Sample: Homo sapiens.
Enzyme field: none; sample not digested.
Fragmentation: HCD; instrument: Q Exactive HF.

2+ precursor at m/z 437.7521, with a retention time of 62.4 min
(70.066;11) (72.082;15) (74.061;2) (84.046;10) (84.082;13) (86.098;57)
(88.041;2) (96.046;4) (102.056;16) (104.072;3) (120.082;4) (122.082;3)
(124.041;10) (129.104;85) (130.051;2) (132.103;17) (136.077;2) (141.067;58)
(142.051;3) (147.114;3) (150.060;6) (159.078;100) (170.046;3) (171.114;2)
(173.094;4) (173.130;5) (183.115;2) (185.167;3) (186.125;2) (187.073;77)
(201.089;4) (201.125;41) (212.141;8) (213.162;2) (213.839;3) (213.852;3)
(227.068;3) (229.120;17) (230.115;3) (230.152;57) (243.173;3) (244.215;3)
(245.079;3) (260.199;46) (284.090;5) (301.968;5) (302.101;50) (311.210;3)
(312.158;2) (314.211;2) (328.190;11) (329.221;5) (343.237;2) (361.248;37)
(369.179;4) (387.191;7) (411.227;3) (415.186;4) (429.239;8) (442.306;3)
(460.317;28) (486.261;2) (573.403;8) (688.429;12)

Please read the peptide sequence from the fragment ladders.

With a charge of 2+, the precursor at m/z 437.7521 amounts to 873.490 Da as a neutral molecule.

Stepping through the y ions from the C-terminus, beginning from water plus a proton (19.018):
y1 132.103: +113.085 = L/I
y2 260.199: +128.096 = K
y3 361.248: +101.049 = T
y4 460.317: +99.069 = V
y5 573.403: +113.086 = L/I
y6 688.429: +115.026 = D
Difference between MH+ and the last y ion: 186.07 = perhaps W, or A + D, or E + G (order unknown)

b-ion series, N-terminus onward, starting at 1.007 (a proton):
b? 187.073: +186.066 = perhaps W, or A + D, or E + G (order unknown)
b? 302.101: +115.028 = D
b? 415.186: +113.085 = L/I

Partial sequence: <gap 186.066>DLVTKL. Leu and Ile weigh the same, so both are written L.

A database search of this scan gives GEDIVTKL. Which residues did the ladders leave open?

GE accounts for the 186.066 gap (calc. 186.064).
Its calculated mass is 873.481 Da, and the precursor gives 873.490.

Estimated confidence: 99%
Peak labels: [(132.103, "y1"), (260.199, "y2"), (361.248, "y3"), (460.317, "y4"), (573.403, "y5"), (688.429, "y6"), (187.073, "b2"), (302.101, "b3"), (415.186, "b4"), (243.173, "y2-NH3"), (343.237, "y3-H2O"), (442.306, "y4-H2O"), (284.090, "b3-H2O"), (159.078, "a2"), (387.191, "a4"), (429.239, "parent-NH3++"), (173.130, "internal VT-CO"), (183.115, "internal VT-H2O"), (185.167, "internal IV-CO"), (201.125, "internal VT"), (212.141, "internal TK-H2O"), (213.162, "internal IV"), (227.068, "internal ED-H2O"), (229.120, "internal DI"), (230.152, "internal TK"), (245.079, "internal ED"), (311.210, "internal VTK-H2O"), (314.211, "internal IVT"), (328.190, "internal DIV"), (329.221, "internal VTK"), (72.082, "immonium V"), (74.061, "immonium T"), (84.046, "immonium E-H2O"), (84.082, "immonium K-NH3"), (86.098, "immonium L/I"), (88.041, "immonium D"), (102.056, "immonium E")]